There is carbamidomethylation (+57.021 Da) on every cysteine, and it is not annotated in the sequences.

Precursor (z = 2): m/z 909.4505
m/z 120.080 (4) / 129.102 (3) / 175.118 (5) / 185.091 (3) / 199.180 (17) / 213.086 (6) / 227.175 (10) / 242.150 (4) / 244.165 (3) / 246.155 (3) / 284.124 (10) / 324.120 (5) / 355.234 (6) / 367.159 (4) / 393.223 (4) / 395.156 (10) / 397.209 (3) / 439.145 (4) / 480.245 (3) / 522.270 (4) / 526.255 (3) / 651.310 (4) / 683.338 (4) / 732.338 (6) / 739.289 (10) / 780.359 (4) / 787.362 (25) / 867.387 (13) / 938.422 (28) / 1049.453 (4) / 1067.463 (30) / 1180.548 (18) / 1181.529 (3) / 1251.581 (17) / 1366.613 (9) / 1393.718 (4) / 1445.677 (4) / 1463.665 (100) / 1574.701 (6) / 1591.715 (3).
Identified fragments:
120.080: F immonium
175.118: y1
185.091: int(PD-CO)
199.180: a2
213.086: int(PD)
227.175: b2
242.150: int(LQ)
246.155: y2
284.124: int(PDA)
355.234: b3
393.223: y3
397.209: int(PDAL)
522.270: y4
526.255: int(PDALE)
651.310: y5
732.338: y13(2+)
780.359: y6
787.362: y14-H2O(2+)
867.387: y7
938.422: y8
1049.453: y9-H2O
1067.463: y9
1180.548: y10
1251.581: y11
1366.613: y12
1445.677: y13-H2O
1463.665: y13
1574.701: y14-NH3
1591.715: y14
Leading candidate: LLQPDALEASEEEFAR
Confidence in the match: 99%
Modified residues: none | Formula: C79H124N20O29 | Calculated monoisotopic mass: 1816.8843 Da | Mass error: +1.2 ppm | Share of listed intensity explained: 87% | Bonds covered: 14 of 15 | Source protein: Transmembrane protein (TGME49_307860, S8EUA3) | Protein positions: 2104-2119 | Species: Toxoplasma gondii | Residues the ladder does not order: none

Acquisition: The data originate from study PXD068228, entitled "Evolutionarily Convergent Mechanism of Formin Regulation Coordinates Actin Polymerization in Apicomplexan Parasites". Sample species: Toxoplasma gondii ME49. Recorded for this sample: strain: ME49; extract: in-gel tryptic digest. The proteins had been digested by trypsin. Run on Orbitrap Eclipse.